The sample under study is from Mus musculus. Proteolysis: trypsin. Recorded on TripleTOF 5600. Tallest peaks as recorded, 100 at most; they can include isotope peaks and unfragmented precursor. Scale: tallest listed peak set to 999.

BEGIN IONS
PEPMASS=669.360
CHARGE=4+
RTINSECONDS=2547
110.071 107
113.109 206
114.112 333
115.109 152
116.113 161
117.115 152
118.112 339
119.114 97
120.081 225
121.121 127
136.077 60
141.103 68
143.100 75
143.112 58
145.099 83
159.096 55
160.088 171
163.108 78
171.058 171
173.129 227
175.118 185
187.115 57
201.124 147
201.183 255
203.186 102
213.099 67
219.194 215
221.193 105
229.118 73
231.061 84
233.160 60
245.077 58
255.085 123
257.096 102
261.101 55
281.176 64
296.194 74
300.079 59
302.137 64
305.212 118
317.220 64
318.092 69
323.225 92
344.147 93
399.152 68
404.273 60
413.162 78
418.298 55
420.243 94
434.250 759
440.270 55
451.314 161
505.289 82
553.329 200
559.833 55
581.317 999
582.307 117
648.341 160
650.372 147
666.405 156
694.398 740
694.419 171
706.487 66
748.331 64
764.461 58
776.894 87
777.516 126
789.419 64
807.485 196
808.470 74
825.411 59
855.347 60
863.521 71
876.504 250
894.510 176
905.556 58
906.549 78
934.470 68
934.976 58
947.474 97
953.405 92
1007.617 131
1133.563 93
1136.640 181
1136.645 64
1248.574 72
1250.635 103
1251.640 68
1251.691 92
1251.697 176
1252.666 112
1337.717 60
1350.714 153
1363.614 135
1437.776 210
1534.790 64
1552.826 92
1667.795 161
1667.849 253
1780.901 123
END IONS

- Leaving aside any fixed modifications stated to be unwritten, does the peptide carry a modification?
  Yes; an iTRAQ 8-plex tag on the N-terminus and an iTRAQ 8-plex tag on K17.

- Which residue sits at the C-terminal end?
  Arginine (R)

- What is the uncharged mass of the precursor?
  First m/z − 1.00728, then × 4: 2673.411 Da.

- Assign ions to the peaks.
  y1+ 175.118, y3+ 706.487, y4+ 777.516, y5+ 906.549, y7+ 1136.645, y8+ 1251.691, y9+ 1350.714, y10+ 1437.776, y11+ 1552.826, y11++ 776.894, y13+ 1780.901, y14++ 934.470, b1+ 434.250, b2+ 581.317, b3+ 694.398, b4+ 807.485, b5+ 894.510, b6+ 1007.617, b12+ 1667.849, b17++ 1250.635, y7-H2O++ 559.833, y11-H2O+ 1534.790, y12-H2O++ 825.411, b5-H2O+ 876.504, a2+ 553.329, a3+ 666.405, parent++ 1337.717, internal-LD 229.118, internal-DDS-H2O 300.079, internal-DDS 318.092, tag ion 305.212, tag reporter 113.109, tag reporter 114.112, tag reporter 115.109, tag reporter 116.113, tag reporter 117.115, tag reporter 118.112, tag reporter 119.114, tag reporter 121.121, y14++ M+1 934.976

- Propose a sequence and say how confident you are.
  (+304.21)-EFLLSLDDSVDETEAVK(+304.21)R - 99%

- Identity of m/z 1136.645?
  Ion: y7+. m/z: 1136.645. Corresponds to the last 7 residues (ETEAVKR), charge 1+.

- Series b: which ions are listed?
  b1, b2, b3, b4, b5, b6, b12 and b17.